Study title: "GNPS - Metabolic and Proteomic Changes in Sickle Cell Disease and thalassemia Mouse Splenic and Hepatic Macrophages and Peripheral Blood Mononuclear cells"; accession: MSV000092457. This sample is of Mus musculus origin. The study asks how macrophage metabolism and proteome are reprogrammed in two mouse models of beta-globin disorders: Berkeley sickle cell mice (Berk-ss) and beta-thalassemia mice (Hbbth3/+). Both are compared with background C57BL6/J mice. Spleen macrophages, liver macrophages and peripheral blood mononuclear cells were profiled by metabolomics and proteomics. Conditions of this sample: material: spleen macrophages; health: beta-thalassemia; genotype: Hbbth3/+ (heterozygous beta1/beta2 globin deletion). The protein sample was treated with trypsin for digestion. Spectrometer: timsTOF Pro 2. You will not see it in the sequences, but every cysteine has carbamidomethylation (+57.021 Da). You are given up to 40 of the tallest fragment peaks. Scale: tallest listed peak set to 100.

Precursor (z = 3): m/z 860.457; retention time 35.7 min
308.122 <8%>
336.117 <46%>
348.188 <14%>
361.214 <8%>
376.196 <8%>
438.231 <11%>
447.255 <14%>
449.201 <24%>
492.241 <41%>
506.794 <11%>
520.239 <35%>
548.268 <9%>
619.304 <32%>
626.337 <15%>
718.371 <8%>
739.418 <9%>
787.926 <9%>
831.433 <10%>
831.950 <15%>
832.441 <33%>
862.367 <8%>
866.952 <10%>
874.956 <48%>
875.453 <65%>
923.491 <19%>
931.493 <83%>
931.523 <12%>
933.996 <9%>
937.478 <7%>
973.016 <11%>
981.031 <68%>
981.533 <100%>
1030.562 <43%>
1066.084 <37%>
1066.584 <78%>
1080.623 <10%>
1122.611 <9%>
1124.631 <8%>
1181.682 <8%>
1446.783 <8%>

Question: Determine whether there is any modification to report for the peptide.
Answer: None.

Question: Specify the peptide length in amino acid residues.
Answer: Its length is 23 residues.

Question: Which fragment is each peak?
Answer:
981.533	y_17++ M+1
931.493	y_16++
1066.584	y_19++ M+1
981.031	y_17++
875.453	y_15++ M+1
874.956	y_15++
336.117	b_3+
1030.562	y_18++
492.241	a_5+
1066.084	y_19++
520.239	b_5+
619.304	b_6+
449.201	b_4+
626.337	y_5+
348.188	internal-YLA
831.433	y_14++
739.418	y_6+
787.926	y_13++
1122.611	y_20++
361.214	y_3+
308.122	a_3+
718.371	b_7+
1446.783	y_12+

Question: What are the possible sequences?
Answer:
1. GDYLAVVLSSQEHTQVLLHQVSR	0.99

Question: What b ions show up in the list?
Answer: b3, b4, b5, b6 and b7.